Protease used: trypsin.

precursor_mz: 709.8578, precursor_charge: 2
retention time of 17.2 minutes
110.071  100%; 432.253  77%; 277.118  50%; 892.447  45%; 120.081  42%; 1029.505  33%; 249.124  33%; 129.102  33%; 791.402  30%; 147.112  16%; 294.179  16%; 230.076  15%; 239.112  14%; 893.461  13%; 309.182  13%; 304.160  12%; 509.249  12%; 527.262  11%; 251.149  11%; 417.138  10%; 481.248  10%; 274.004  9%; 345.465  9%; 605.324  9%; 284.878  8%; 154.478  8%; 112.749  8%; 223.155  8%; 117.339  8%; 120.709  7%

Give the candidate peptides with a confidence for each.
#1 EFLHTMLDERK	0.99

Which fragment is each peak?
110.071 [Imm-H] | 120.081 [Imm-F] | 129.102 [y1-H2O] | 147.112 [y1] | 223.155 [int LH-CO] | 239.112 [int HT] | 249.124 [a2] | 251.149 [int LH] | 277.118 [b2] | 432.253 [y3] | 509.249 [b4-H2O] | 527.262 [b4] | 791.402 [y6] | 892.447 [y7] | 1029.505 [y8]

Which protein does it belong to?
Serine/threonine-protein kinase CtkA (ctkA, Q9ZKJ5, Helicobacter pylori), residues 269 to 279.